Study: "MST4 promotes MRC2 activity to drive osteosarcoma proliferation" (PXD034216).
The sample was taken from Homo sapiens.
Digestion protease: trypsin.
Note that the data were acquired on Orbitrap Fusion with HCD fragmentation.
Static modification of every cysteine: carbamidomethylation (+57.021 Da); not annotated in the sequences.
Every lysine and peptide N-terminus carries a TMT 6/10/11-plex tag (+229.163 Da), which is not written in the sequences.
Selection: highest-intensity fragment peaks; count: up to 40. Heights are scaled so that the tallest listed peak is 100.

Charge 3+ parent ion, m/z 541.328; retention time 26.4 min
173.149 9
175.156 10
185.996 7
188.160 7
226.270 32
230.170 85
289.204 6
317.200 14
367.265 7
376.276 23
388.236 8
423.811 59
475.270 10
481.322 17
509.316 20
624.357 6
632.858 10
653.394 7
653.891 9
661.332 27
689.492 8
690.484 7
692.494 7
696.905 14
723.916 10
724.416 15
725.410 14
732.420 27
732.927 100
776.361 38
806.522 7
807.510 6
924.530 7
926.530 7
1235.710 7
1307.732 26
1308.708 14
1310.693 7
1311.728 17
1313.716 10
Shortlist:
1. SASADDIKK, probability 0.99
Chemical formula: C62[13C]12H127N14[15N]3O22
Matched intensity: 43%
Protein: DnaJ homolog subfamily B member 2 (DNAJB2, P25686)
Residues: 13-21
Protein's organism: Homo sapiens
Residues whose order the peaks leave open: A4-D5
Explained peaks: tag ion 230.17; a1 289.20; b1 317.20; y2^2 367.27; y1 376.28; b2 388.24; y3^2 423.81; b3 475.27; y4^2 481.32; y8^2 653.39; y8^2 iso1 653.89; b5 661.33; b6 776.36